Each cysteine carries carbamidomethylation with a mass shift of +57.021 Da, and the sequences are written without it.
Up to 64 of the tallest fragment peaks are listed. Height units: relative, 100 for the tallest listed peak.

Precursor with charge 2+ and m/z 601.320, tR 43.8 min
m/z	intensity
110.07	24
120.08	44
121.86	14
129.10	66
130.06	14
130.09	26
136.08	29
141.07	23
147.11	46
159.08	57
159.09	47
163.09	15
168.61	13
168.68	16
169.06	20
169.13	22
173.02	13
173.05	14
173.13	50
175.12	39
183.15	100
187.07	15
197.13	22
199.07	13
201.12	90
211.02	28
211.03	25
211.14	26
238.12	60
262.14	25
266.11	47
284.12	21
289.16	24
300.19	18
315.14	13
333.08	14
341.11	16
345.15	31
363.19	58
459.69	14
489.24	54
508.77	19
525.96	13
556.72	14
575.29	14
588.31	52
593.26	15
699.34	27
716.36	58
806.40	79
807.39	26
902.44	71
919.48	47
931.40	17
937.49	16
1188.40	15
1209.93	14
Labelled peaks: y1 175.12; y2 289.16; y4 489.24; y5 588.31; y6 716.36; y7 902.44; b2 201.12; b3 300.19; y6-17 699.34; a2 173.13; imm W 159.09
Plausible peptides:
* SLVWQVAENR (99%)
Modified residues: none | Elemental formula: C53H84N16O16 | Theoretical neutral mass: 1200.6251 Da | Share of listed intensity explained: 29% | Cleavages seen: 7 of 9 | From protein: ornithine carbamoyltransferase (LOC116304249, A0A6P8ISF1) | Neutral mass: 1200.625 Da

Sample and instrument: Origin (species): Actinia fragacea. Conditions of this sample: extract: SDT buffer protein extract, trypsin digest. Cleaved with trypsin. These spectra were measured on Q Exactive HF.